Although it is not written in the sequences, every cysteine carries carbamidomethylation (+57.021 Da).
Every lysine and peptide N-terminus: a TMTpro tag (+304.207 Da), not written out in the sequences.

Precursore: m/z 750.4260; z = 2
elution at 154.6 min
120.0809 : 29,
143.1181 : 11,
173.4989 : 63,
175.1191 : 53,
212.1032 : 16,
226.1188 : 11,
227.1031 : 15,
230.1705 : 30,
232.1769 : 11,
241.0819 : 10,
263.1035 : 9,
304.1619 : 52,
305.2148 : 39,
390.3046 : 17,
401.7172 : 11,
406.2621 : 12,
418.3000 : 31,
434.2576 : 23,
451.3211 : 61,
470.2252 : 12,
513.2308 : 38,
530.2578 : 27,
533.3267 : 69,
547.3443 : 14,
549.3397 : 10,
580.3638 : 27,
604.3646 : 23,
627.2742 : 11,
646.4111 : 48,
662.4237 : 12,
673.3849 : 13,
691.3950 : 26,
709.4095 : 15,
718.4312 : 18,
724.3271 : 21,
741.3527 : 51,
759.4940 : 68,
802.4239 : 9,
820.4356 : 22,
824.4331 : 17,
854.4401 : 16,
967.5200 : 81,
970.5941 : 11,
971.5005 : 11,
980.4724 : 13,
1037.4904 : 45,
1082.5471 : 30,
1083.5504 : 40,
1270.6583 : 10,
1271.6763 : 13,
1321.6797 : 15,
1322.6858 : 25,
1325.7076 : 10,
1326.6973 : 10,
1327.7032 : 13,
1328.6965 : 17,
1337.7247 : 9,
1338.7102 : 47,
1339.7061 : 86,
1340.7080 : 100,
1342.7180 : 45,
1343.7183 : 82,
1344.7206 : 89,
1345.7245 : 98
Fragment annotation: 175.12 y_1 +R, 304.16 y_2 +E, 530.26 y_4 +PQ[Deamidated], 741.35 y_6 +PN, 854.44 y_7 +I, 967.52 y_8 +I, 1082.55 y_9 +D, 418.30 b_1 +I, 533.33 b_2 +D, 646.41 b_3 +I, 759.49 b_4 +I, 970.59 b_6 +PN, 513.23 y_4-17, 627.27 y_5-17, 724.33 y_6-17, 390.30 a_1, 305.21 whole tag, 1083.55 y_9 13C
Top hit: IDIIPNPQ[Deamidated]ER
Match confidence: confident
Formula: C60[13C]7H111N15[15N]2O21; Monoisotopic mass: 1498.8316 Da; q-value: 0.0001; Organism: Mus musculus

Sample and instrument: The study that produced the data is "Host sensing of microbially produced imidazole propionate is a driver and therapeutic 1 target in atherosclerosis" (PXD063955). The sample was sourced from Mus musculus. The enzyme used for digestion was trypsin. Instrument used: Orbitrap Fusion. Fragmentation used: HCD.